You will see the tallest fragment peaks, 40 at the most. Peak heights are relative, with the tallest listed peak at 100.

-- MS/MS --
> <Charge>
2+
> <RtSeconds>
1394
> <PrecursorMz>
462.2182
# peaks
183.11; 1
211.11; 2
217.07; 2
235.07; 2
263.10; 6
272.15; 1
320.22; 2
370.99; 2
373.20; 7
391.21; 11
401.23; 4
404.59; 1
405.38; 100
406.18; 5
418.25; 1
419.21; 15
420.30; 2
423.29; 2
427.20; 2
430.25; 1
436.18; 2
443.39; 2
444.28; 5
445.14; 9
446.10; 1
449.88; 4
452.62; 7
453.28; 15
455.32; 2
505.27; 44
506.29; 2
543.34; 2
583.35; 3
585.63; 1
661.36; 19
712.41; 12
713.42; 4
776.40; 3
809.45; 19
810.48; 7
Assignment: FDGVPM[+15.9949]GGK
Confidence in the match: 0.98
PTMs: oxidation on M6
Calculated mass: 922.4219 Da
Mass error: -0.0 ppm
Backbone bonds with an ion: 3 of 8
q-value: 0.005
Residues the ladder does not order: G3-V4, P5-K9
Peaks accounted for:
m/z 505.27: y5
m/z 661.36: y7
m/z 776.40: y8
m/z 263.10: b2
m/z 419.21: b4
m/z 401.23: b4-H2O
m/z 391.21: y4-NH3 or a4
m/z 453.28: prec-H2O++
m/z 420.30: b4 M+1
m/z 506.29: y5 M+1

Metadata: Experimental condition: run type: fraction series; organism: Methanosaeta and Candidatus Velamenicoccus archaeovorus (enrichment culture); material: cells; medium: methanogenic medium with limonene as carbon source; fraction: gel slice 02. The digest was prepared with trypsin. Fragmentation by CID; spectra measured on LTQ Orbitrap Velos. MS2 resolution: low (0.5 m/z tolerance).